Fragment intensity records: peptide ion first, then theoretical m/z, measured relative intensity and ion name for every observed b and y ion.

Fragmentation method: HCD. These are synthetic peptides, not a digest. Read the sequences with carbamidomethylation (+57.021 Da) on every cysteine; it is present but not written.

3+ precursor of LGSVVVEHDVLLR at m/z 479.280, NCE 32
171.113 42 b2
175.119 44 y1
258.145 10 b3
288.203 12 y2
376.724 47 y6^2+
401.287 17 y3
441.246 30 y7^2+
490.780 67 y8^2+
500.355 29 y4
540.314 95 y9^2+
589.848 21 y10^2+
615.382 44 y5
633.364 43 y11^2+
661.875 100 y12^2+
752.441 79 y6
881.484 97 y7
980.552 87 y8
1079.621 33 y9

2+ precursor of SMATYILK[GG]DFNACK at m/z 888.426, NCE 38
147.113 24 y1
219.080 100 b2
290.117 48 b3
307.143 53 y2
378.181 20 y3
391.165 26 b4
492.223 24 y4
639.292 42 y5
754.319 69 y6
996.457 57 y7
1109.541 56 y8
1222.625 35 y9
1385.688 15 y10

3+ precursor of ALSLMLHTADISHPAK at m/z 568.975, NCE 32
147.113 12 y1
185.128 36 b2
218.150 4 y2
272.160 8 b3
315.203 45 y3
326.692 2 y6^2+
452.262 4 y4
470.248 1 y9^2+
516.285 3 b5
538.778 27 y10^2+
539.294 19 y5
595.320 12 y11^2+
629.369 4 b6
652.378 9 y6
660.840 22 y12^2+
717.382 16 y13^2+
760.898 100 y14^2+
767.405 10 y7
817.440 6 y15^2+
838.442 13 y8
939.489 25 y9
1076.548 17 y10
1189.632 5 y11
1320.673 1 y12